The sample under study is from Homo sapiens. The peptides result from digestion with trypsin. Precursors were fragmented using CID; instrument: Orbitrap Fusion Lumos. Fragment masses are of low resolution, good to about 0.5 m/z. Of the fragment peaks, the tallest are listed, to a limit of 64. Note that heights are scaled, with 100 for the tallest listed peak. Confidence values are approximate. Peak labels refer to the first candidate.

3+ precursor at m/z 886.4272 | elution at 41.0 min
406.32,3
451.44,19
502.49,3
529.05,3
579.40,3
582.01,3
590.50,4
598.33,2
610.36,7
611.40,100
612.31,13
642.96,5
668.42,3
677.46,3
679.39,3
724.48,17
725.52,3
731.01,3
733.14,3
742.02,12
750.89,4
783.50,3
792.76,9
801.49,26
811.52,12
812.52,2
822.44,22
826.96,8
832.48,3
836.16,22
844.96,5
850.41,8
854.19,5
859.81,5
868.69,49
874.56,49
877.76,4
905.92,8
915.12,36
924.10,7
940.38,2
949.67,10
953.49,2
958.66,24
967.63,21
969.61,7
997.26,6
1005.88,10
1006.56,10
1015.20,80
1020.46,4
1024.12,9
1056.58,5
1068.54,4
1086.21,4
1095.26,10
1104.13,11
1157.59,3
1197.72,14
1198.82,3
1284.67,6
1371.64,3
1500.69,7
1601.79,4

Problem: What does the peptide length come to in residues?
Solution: It has 20 residues.

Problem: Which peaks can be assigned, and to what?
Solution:
451.44  y1
611.40  y2
724.48  y3
811.52  y4
868.69  y5
969.61  y6
1056.58  y7
529.05  y7^2+
1157.59  y8
579.40  y8^2+
731.01  y11^2+
406.32  b1
679.39  b4
1068.54  b8
1197.72  b9
1284.67  b10
642.96  b10^2+
1371.64  b11
1500.69  b12
750.89  b12^2+
1601.79  b13
801.49  b13^2+
844.96  b14^2+
924.10  b16^2+
1024.12  b18^2+
1104.13  b19^2+
949.67  b7-H2O
677.46  b11-H2O^2+
742.02  b12-H2O^2+
792.76  b13-H2O^2+
836.16  b14-H2O^2+
915.12  b16-H2O^2+
958.66  b17-H2O^2+
1015.20  b18-H2O^2+
1095.26  b19-H2O^2+
967.63  b7 or b17^2+
612.31  y2 isotope
725.52  y3 isotope
812.52  y4 isotope
1198.82  b9 isotope

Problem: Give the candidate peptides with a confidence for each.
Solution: (tmtpro)-TGTDSNSTESSETSTGSLC(cam)K(tmtpro) - 0.99

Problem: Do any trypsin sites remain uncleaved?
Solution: It has none.

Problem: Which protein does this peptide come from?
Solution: Formin-binding protein 4 (FNBP4, Q8N3X1), residues 655 to 674.

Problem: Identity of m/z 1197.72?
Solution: The identity of the m/z 1197.72 peak is b9: the first 9 residues (TGTDSNSTE), charge 1+.